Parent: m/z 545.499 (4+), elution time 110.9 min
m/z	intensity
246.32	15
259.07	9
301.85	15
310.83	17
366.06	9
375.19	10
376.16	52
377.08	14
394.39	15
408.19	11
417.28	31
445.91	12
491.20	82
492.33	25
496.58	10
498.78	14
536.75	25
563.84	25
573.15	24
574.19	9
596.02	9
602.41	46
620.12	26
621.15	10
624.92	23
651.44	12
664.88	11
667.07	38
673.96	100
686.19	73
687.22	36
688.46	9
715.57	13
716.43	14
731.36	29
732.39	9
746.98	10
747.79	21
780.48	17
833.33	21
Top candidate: (+229.16)-DIDLFGS(+79.97)DEEEEDK(+229.16)
Est. probability: 99%
Next best: n/a
Elemental formula: C84[13C]8H142N17[15N]2O39P | Calculated mass: 2177.9659 Da | From protein: Elongation factor 1-delta (Eef1d, P57776) | Precursor neutral mass: 2177.967 Da | Order taken from the database: D1-D3, G6-E9
Marked peaks: y4++ = 375.19 | y1 = 376.16 | y1 iso1 = 377.08 | b5++ = 417.28 | y2 = 491.20 | y2 iso1 = 492.33 | b3 = 573.15 | b3 iso1 = 574.19 | b9-H3PO4++ = 602.41 | y3 = 620.12 | y3 iso1 = 621.15 | b9++ = 651.44 | b10-H3PO4++ = 667.07 | y9++ = 673.96 | b4 = 686.19 | b4 iso1 = 687.22 | b11-H3PO4++ = 731.36 | b11++ = 780.48 | b5 = 833.33

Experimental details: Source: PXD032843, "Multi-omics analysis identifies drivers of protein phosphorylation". The biological material was derived from Mus musculus. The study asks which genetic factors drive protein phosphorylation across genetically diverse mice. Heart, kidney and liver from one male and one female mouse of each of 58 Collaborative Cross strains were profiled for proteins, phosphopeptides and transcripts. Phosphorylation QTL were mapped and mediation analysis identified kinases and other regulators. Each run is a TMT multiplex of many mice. Recorded for this sample: strain: Collaborative Cross strains (mixed in multiplex); material: liver; treatment: fasted 6 hours; extract: Fe-NTA phosphopeptide enrichment; multiplexed samples: male and female mice of 58 Collaborative Cross strains plus pooled reference. Enzyme used for proteolysis: trypsin. Ion dissociation was performed by CID. The fragment scans are low resolution (about ±0.5 m/z).